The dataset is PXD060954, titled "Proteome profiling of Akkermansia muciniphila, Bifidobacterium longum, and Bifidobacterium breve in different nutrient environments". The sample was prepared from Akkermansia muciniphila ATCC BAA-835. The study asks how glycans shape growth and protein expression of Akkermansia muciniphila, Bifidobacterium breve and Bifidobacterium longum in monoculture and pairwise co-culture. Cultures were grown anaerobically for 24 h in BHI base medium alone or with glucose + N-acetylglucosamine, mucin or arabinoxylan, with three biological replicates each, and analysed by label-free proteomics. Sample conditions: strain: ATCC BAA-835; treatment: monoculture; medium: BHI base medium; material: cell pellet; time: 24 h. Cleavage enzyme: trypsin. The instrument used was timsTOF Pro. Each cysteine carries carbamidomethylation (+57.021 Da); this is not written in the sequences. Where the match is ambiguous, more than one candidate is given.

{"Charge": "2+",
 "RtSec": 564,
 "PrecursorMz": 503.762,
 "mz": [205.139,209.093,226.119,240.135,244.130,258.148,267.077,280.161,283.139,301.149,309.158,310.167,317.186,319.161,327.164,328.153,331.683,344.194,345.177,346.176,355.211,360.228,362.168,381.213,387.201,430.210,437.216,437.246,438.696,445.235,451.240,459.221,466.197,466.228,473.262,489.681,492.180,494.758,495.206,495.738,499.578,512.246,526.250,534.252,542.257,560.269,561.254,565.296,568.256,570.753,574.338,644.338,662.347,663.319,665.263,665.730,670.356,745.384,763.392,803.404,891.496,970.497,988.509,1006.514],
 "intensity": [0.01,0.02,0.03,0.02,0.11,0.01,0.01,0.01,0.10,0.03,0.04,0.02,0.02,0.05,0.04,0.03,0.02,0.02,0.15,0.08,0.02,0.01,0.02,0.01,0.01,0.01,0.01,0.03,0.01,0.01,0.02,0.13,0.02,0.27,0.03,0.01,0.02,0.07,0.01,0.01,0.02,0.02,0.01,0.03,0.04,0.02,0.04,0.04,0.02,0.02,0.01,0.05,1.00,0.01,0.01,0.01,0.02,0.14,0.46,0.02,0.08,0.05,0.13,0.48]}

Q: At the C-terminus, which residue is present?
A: It is lysine (K).

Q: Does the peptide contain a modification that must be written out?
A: None.

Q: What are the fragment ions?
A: y3 +DGK = 319.16, y4 +F = 466.23, y5 +V = 565.30, y6 +P = 662.35, y6++ = 331.68, y7 +T = 763.39, y8 +K = 891.50, b2 +DK = 244.13, b3 +T = 345.18, b7 = 803.40, y3-H2O = 301.15, y6-H2O = 644.34, y7-H2O = 745.38, y8-H2O++ = 437.25, b2-H2O = 226.12, b3-H2O = 327.16, b3-NH3 = 328.15, b6-H2O = 670.36, a3 = 317.19, precursor-H2O++ = 494.76, precursor = 1006.51, internal PVF = 344.19, internal PVFD = 459.22

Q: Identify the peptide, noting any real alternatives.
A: DKTPVFDGK
Certainty: confident
Could also be: n/a

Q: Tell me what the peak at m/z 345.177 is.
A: The peak at m/z 345.177 is the ion b3, which here means the first 3 residues (DKT), charge 1+.

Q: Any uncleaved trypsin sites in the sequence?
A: 1; cleavage was missed after K2.

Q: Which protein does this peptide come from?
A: Translation initiation factor IF-2 (infB, B2UQQ3), residues 627 to 635.